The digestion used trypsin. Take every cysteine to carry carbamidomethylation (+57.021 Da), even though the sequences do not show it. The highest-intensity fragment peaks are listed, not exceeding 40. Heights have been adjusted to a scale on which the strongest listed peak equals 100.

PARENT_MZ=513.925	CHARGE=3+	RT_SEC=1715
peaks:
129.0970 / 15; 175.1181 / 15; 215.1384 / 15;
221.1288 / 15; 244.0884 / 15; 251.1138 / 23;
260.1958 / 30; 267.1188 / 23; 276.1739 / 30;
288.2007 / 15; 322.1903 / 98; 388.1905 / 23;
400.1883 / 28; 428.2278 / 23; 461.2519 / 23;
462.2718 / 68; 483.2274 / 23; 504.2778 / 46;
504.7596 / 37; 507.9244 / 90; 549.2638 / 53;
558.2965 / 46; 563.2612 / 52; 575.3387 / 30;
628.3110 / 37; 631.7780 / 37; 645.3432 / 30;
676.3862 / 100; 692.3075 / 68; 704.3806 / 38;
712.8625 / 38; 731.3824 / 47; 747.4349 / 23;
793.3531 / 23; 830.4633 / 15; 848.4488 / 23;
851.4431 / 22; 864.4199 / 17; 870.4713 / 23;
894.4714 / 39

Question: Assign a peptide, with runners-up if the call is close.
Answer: {"QRDYETATLSDIK": 0.99}

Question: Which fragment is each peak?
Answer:
- 260.1958: y2
- 400.1883: b3
- 483.2274: b8^2
- 507.9244: precursor-18^3
- 563.2612: b4
- 575.3387: y5
- 628.3110: y11^2
- 631.7780: b11-18^2
- 676.3862: y6
- 692.3075: b5
- 747.4349: y7
- 793.3531: b6
- 830.4633: y8-18